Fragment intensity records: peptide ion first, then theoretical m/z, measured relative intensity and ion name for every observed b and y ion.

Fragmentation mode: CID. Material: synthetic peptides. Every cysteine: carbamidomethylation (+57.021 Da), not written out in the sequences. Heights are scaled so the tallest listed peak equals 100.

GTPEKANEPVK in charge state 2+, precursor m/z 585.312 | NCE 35
246.181:1 y2
256.129:1 b3
257.137:1 b5^2
329.182:1 y6^2
343.234:8 y3
385.172:1 b4
393.229:1 y7^2
457.751:1 y8^2
462.725:1 b9^2
472.277:1 y4
506.277:100 y9^2
512.259:1 b10^2
513.267:1 b5
556.801:1 y10^2
586.320:1 y5
657.357:8 y6
698.347:1 b7
785.452:4 y7
827.389:6 b8
914.494:1 y8
924.442:1 b9
1011.547:5 y9
1023.511:3 b10

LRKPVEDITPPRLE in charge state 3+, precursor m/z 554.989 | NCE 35
209.126:1 y3^2
257.653:1 y4^2
261.145:1 y2
270.192:4 b2
297.708:1 b5^2
306.179:23 y5^2
356.703:6 y6^2
362.229:10 b6^2
398.287:2 b3
413.245:4 y7^2
417.246:2 y3
419.743:25 b7^2
470.759:7 y8^2
476.285:26 b8^2
495.340:2 b4
514.298:19 y4
526.809:33 b9^2
535.280:1 y9^2
575.335:2 b10^2
594.409:6 b5
611.351:100 y5
623.861:1 b11^2
633.340:1 y11^2
697.388:2 y12^2
701.912:1 b12^2
712.399:51 y6
723.451:6 b6
758.454:3 b13^2
775.438:1 y13^2
825.483:12 y7
838.478:6 b7
940.510:7 y8
951.562:5 b8
1052.610:5 b9
1069.552:1 y9

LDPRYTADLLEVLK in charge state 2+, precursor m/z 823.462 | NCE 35
260.197:1 y2
326.171:1 b3
359.265:1 y3
415.255:1 y7^2
482.272:1 b4
488.308:1 y4
501.298:1 y9^2
523.269:1 b9^2
579.811:1 b10^2
601.392:1 y5
644.333:1 b11^2
645.336:1 b5
660.880:1 y11^2
693.867:1 b12^2
709.406:100 y12^2
714.476:1 y6
746.383:1 b6
750.409:1 b13^2
817.420:1 b7
829.503:1 y7
900.540:1 y8
932.447:1 b8
1001.588:1 y9
1045.531:1 b9
1158.615:1 b10
1164.651:1 y10
1287.658:1 b11
1320.752:1 y11
1386.726:1 b12
1417.805:1 y12
1499.810:1 b13
1532.832:1 y13

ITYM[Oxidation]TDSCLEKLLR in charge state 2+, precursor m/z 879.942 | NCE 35
288.203:8 y2
378.202:2 b3
401.287:18 y3
466.273:2 y7^2
509.789:4 y8^2
525.238:9 b4
529.382:41 y4
567.303:3 y9^2
617.827:5 y10^2
626.285:3 b5
658.425:19 y5
679.802:5 b11^2
691.344:26 y11^2
736.344:3 b12^2
741.312:88 b6
771.509:9 y6
772.876:100 y12^2
792.886:13 b13^2
823.400:41 y13^2
828.344:6 b7
931.539:18 y7
988.375:3 b8
1018.571:95 y8
1101.459:4 b9
1133.598:41 y9
1230.502:9 b10
1234.646:51 y10
1358.597:3 b11
1381.681:10 y11
1471.681:5 b12
1544.745:3 y12
1584.765:9 b13

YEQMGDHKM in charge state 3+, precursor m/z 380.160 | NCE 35
150.058:3 y1
208.110:6 y3^2
278.153:4 y2
293.113:26 b2
294.134:8 y5^2
359.654:38 y6^2
415.212:100 y3
421.172:6 b3
423.683:30 y7^2
431.163:2 b7^2
488.205:46 y8^2
495.211:15 b8^2
530.239:3 y4
552.212:3 b4
587.261:10 y5
609.234:1 b5
718.301:1 y6
724.261:1 b6
861.320:1 b7

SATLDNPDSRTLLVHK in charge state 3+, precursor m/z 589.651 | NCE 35
192.124:1 y3^2
260.124:5 b3
284.172:1 y2
305.208:1 y5^2
373.208:2 b4
383.240:2 y3
433.782:1 y7^2
477.298:36 y8^2
488.235:9 b5
496.324:4 y4
534.812:3 y9^2
583.338:26 y10^2
602.278:1 b6
609.408:3 y5
636.315:1 b12^2
640.359:25 y11^2
692.857:1 b13^2
697.873:80 y12^2
699.331:7 b7
710.456:4 y6
754.415:49 y13^2
804.939:100 y14^2
810.921:4 b15^2
814.358:2 b8
866.557:1 y7
901.390:1 b9
953.589:1 y8
1158.539:1 b11
1165.669:1 y10
1271.623:1 b12

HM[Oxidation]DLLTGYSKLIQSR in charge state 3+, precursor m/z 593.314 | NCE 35
175.119:3 y1
200.568:1 b3^2
252.150:1 y4^2
262.151:5 y2
285.102:8 b2
308.692:2 y5^2
313.652:1 b5^2
364.176:4 b6^2
372.740:11 y6^2
390.210:25 y3
400.129:6 b3
416.256:14 y7^2
474.218:4 b8^2
497.788:6 y8^2
503.294:65 y4
513.213:9 b4
517.734:7 b9^2
526.298:16 y9^2
576.822:22 y10^2
616.378:88 y5
626.297:14 b5
633.364:10 y11^2
638.324:18 b11^2
689.906:16 y12^2
694.866:9 b12^2
727.344:9 b6
744.473:19 y6
747.420:87 y13^2
758.895:6 b13^2
784.366:20 b7
802.411:3 b14^2
820.937:100 y14^2
831.505:22 y7
947.429:18 b8
994.568:4 y8
1034.461:13 b9
1051.589:6 y9
1152.637:4 y10
1162.556:3 b10
1265.721:1 y11
1275.640:1 b11
1378.805:1 y12